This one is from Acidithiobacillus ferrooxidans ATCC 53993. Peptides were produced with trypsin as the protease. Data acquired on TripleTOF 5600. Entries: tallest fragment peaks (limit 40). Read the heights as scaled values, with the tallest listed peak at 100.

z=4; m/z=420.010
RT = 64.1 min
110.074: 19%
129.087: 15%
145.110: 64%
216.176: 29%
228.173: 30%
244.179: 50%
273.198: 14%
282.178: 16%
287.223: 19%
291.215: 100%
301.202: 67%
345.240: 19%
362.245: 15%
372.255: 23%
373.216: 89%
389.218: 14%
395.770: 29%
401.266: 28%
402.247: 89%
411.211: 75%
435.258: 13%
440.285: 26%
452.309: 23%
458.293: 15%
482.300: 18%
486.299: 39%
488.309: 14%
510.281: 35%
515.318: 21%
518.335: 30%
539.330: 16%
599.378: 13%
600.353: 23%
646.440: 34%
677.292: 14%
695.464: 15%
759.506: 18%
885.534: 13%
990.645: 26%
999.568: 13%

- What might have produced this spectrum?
  (itraq4)-VEINSSIK(itraq4)VQK(itraq4) (very high)

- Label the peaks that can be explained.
  244.179: b1, 291.215: y1, 373.216: b2, 395.770: y4^2, 402.247: y2-17, 452.309: y5^2, 486.299: b3, 518.335: y3, 600.353: b4, 990.645: y6

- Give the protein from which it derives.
  OmpA-like outer membrane protein (FopA, Q84BU8), residues 204 to 214; number of other genes with the same peptide: 2.